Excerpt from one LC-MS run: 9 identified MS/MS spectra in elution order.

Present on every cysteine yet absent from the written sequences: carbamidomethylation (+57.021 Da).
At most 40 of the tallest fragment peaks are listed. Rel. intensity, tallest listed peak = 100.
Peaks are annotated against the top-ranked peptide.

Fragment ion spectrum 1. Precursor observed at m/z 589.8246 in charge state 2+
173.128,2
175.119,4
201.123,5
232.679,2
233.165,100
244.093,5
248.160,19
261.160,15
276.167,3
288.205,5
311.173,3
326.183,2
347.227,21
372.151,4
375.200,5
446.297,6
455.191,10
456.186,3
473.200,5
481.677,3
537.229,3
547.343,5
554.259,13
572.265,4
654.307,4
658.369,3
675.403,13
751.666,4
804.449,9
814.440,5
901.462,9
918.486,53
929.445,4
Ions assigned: {"y2": 248.160, "y3": 347.227, "y4": 446.297, "y5": 547.343, "y6": 675.403, "y7": 804.449, "y8": 918.486, "b2": 261.160, "b3": 375.200, "y6-NH3": 658.369, "y8-NH3": 901.462, "a2": 233.165, "internal TV-CO": 173.128, "internal TV": 201.123, "internal NE": 244.093, "internal NEQ": 372.151, "internal NEQT": 473.200}
Best hit: FINEQTVVTK (prob. 0.99)
Monoisotopic mass: 1177.6343 Da
Protein: B-type flagellar hook-associated protein 2 (fliD, Q9K3C5)
Position in protein: 297-306
Precursor neutral mass: 1177.635 Da
Order not fixed by the main ion series: F1-I2, T9-K10

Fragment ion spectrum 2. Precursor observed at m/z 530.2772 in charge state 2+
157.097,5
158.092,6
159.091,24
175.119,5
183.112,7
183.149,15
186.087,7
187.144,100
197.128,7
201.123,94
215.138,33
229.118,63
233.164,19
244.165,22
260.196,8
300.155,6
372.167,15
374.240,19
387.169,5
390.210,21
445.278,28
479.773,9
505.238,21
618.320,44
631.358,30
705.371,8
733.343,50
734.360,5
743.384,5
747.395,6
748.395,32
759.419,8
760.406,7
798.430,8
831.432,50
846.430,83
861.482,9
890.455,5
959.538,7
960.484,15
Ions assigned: {"y2": 260.196, "y3": 374.240, "y4": 445.278, "y5": 631.358, "y6": 760.406, "y7": 831.432, "y8": 960.484, "b2": 229.118, "b3": 300.155, "y6-NH3": 743.384, "a2": 201.123, "internal WAN": 372.167, "internal AEW": 387.169, "imm(W)": 159.091}
Best hit: VEAEWANLK (prob. 0.99)
Monoisotopic mass: 1058.5397 Da
Protein: Sulfite reductase (cysI, Q9I2Q7)
Position in protein: 267-275
Precursor neutral mass: 1058.540 Da
Order not fixed by the main ion series: L8-K9
Apparently also in the isolation window: TLLDIDNTR (2+, m/z 530.79): y1 175.119, b2 215.138, y3 390.210, y4 505.238, y5 618.320, y6 733.343, y7 846.430

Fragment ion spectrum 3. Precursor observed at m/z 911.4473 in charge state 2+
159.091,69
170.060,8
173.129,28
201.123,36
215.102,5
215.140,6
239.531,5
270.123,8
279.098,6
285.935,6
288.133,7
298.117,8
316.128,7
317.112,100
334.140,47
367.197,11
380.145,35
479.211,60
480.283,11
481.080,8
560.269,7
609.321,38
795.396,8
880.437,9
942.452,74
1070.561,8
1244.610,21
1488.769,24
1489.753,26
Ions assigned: {"y2": 334.140, "y8": 942.452, "y9": 1070.561, "y11": 1244.610, "b2": 201.123, "b4": 479.211, "b8": 880.437, "b14": 1488.769, "y2-H2O": 316.128, "b5-H2O": 560.269, "a2": 173.129, "internal DV": 215.102, "internal TI": 215.140, "internal YD": 279.098, "internal PPAT": 367.197, "internal TYD": 380.145, "internal PPATI": 480.283, "internal PPATIE": 609.321, "imm(W)": 159.091}
Best hit: VTYDVSSKPPATIEWE (prob. 0.90)
Monoisotopic mass: 1820.8832 Da
Protein: GMP synthase [glutamine-hydrolyzing] (guaA, Q9HXM6)
Position in protein: 510-525
Precursor neutral mass: 1820.880 Da
Order not fixed by the main ion series: V1-T2, Y3-D4, P9-E14, W15-E16

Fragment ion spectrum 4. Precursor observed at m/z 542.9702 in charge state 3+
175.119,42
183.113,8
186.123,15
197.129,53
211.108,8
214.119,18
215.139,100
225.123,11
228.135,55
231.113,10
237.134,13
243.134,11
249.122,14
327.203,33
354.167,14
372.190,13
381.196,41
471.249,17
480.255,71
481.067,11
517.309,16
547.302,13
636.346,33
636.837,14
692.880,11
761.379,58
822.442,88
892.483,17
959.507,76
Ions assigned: {"y1": 175.119, "y4": 517.309, "y7": 822.442, "y8": 959.507, "y8 2+": 480.255, "y11 2+": 636.346, "b2": 243.134, "y8-H2O 2+": 471.249, "b2-H2O": 225.123, "a2": 215.139, "internal NV-CO": 186.123, "internal NV": 214.119, "internal IN": 228.135, "internal TF-H2O": 231.113, "internal VH": 237.134, "internal TF": 249.122, "internal INV": 327.203}
Best hit: EIINVVHGTFTQLR (prob. 0.90)
Monoisotopic mass: 1625.8889 Da
Protein: NADH-quinone oxidoreductase subunit I (nuoI, Q9I0J4)
Position in protein: 4-17
Precursor neutral mass: 1625.889 Da
Order not fixed by the main ion series: E1-I2, N4-V6, G8-F10, T11-L13

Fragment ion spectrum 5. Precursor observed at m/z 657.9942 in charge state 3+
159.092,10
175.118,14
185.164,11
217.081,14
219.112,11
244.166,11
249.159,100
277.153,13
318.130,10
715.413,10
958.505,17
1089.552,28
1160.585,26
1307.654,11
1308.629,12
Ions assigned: {"y6": 715.413, "y8": 958.505, "y9": 1089.552, "y10": 1160.585, "y11": 1307.654, "b2": 277.153, "a2": 249.159, "internal TD": 217.081, "internal AF": 219.112, "internal TDT": 318.130, "imm(W)": 159.092}
Best hit: YITDTAFAMGWRPDLSK (prob. 0.90)
Monoisotopic mass: 1970.9560 Da
Protein: Glutamate synthase small chain (gltD, G3XD09)
Position in protein: 133-149
Precursor neutral mass: 1970.961 Da
Order not fixed by the main ion series: Y1-I2, T3-A6, G10-W11, R12-K17

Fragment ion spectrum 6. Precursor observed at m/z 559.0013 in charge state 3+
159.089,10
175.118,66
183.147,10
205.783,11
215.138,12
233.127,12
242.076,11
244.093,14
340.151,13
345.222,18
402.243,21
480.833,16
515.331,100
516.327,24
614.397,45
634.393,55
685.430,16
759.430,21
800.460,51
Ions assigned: {"y1": 175.118, "y3": 402.243, "y4": 515.331, "y5": 614.397, "y6": 685.430, "y7": 800.460, "b7": 634.393, "a2": 183.147, "internal QD": 244.093}
Best hit: LPLAPAALQDAVLVQR (prob. 0.90)
Monoisotopic mass: 1673.9828 Da
Protein: Probable major facilitator superfamily (MFS) transporter (PA4233, Q9HWG1)
Position in protein: 403-418
Precursor neutral mass: 1673.982 Da
Order not fixed by the main ion series: L1-A7, L8-Q9, V14-Q15

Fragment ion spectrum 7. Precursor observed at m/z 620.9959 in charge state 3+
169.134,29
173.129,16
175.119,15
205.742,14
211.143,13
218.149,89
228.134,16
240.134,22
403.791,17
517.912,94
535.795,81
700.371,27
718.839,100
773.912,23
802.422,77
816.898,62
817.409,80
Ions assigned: {"y2": 218.149, "y9 2+": 535.795, "y12 2+": 700.371, "y13 2+": 773.912, "y14 2+": 802.422, "b3-H2O": 240.134}
Best hit: GSLGFLTDIRPDELEAK (prob. 0.90)
Monoisotopic mass: 1859.9629 Da
Protein: NAD kinase (nadK, Q9HZC0)
Position in protein: 95-111
Precursor neutral mass: 1859.966 Da
Order not fixed by the main ion series: G1-L3, L6-D8, I9-E15, A16-K17

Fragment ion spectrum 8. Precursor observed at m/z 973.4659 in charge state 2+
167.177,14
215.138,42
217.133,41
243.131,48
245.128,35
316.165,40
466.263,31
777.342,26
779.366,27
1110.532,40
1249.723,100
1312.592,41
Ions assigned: {"y4": 466.263, "y10": 1110.532, "y12": 1312.592, "b2": 243.131, "a2": 215.138, "internal FP-CO": 217.133, "internal FP": 245.128, "internal PFA": 316.165}
Best hit: ELFPFAMTGEELDGYVK (prob. 0.90)
Monoisotopic mass: 1944.9179 Da
Protein: Tripartite tricarboxylate transporter substrate binding protein (PA0754, Q9I5H5)
Position in protein: 294-310
Precursor neutral mass: 1944.917 Da
Order not fixed by the main ion series: E1-L2, F3-F5, A6-M7, T8-D13, G14-K17

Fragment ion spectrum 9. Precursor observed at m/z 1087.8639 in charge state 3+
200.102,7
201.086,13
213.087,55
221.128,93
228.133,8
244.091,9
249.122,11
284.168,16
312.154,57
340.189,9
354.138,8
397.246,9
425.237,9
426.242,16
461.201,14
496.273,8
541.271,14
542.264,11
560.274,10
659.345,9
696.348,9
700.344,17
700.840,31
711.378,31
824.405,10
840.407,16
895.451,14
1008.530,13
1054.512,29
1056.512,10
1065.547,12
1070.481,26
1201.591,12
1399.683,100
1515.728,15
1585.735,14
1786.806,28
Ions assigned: {"y2": 284.168, "y4": 426.242, "y5": 541.271, "y7": 711.378, "y8": 840.407, "y10": 1054.512, "y11": 1201.591, "y13": 1399.683, "y13 2+": 700.344, "y15": 1585.735, "b2": 249.122, "b4": 461.201, "b5": 560.274, "b5-H2O": 542.264, "a2": 221.128, "internal AQ": 200.102, "internal AE": 201.086, "internal PD": 213.087, "internal PDV": 312.154, "internal PDVL": 425.237, "internal PDVLA": 496.273}
Best hit: TFPDVLAEAQALGYAEADPTFDVEGIDAAHK (prob. 0.90)
Monoisotopic mass: 3260.5514 Da
Protein: Homoserine dehydrogenase (hom, P29365)
Position in protein: 173-203
Precursor neutral mass: 3260.570 Da
Order not fixed by the main ion series: T1-F2, P3-D4, L6-E16, A17-D18, P19-T20, D22-V23, G25-I26, H30-K31

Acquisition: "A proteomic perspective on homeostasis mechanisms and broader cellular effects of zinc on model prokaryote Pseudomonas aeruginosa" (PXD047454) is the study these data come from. The biological source of the sample is Pseudomonas aeruginosa PAO1. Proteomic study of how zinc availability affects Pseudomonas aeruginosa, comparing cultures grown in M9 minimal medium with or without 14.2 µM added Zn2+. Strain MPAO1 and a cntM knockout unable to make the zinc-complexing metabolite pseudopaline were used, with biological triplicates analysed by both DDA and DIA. The sample: material: cells; medium: M9 minimal medium; time: 16 h (mid-log phase). The digestion used trypsin. For these measurements the instrument was Q Exactive.